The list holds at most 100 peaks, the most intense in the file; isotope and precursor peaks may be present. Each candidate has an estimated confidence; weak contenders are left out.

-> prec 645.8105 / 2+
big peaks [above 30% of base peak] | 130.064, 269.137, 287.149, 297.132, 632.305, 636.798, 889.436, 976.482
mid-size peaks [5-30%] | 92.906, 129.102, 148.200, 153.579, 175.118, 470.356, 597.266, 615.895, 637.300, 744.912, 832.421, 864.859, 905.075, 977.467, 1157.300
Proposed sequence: QWSGSLSQNAGR, probable, 90%
Formula: C53H83N19O19 | Calculated monoisotopic mass: 1289.6113 Da | Precursor mass error: -3.7 ppm | Bond coverage: 5 of 11 | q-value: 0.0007 | Order not fixed by the main ion series: Q1-W2, S5-L6, S7-G11
Peak identities: [(976.482, "y10"), (632.305, "y6"), (287.149, "a2"), (636.798, "parent-H2O(2+)"), (297.132, "b2-H2O"), (889.436, "y9"), (175.118, "y1"), (637.300, "parent-H2O(2+) 13C"), (832.421, "y8")]

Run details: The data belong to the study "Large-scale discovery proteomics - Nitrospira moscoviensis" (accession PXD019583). Organism: Nitrospira moscoviensis. The sample: run type: fraction series; strain: M-1; genome: NZ_CP011801.1; material: cells; medium: NOB mineral salts medium with nitrite; setting: membrane bioreactor, steady state; extract: soluble protein fraction, high pH reversed-phase fractionated; fraction: high pH fraction 4. Protease for the digest: trypsin. The measurements were made on Q Exactive.